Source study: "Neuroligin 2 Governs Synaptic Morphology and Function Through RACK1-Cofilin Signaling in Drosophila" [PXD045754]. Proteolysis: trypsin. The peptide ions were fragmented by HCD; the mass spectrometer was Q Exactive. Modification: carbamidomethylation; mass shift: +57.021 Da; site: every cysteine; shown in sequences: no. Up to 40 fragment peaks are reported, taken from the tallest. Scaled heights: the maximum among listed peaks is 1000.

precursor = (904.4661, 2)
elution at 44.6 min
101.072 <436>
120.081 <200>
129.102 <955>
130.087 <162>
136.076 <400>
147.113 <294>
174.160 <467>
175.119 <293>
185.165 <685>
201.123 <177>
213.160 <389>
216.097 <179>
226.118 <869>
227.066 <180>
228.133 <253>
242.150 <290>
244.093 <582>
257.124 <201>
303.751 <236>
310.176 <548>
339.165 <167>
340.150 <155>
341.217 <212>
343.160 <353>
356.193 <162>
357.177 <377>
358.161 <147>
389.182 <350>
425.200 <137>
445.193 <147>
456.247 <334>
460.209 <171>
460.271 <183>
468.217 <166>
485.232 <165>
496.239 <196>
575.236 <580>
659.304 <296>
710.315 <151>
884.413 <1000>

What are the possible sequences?
IVQDLQQVPQYADYK (99%)

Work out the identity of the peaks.
101.072 [immonium Q] | 129.102 [y1-H2O] | 130.087 [y1-NH3] | 136.076 [immonium Y] | 147.113 [y1] | 185.165 [a2] | 213.160 [b2] | 310.176 [y2] | 341.217 [b3] | 343.160 [int VQD] | 356.193 [int QQV] | 357.177 [int QDL] | 389.182 [int PQY] | 425.200 [y3] | 456.247 [b4] | 485.232 [int QDLQ] | 496.239 [y4] | 659.304 [y5] | 884.413 [y7]

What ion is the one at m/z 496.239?
That peak, m/z 496.239, is y4: the last 4 residues (ADYK), charge 1+.

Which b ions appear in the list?
b2, b3 and b4.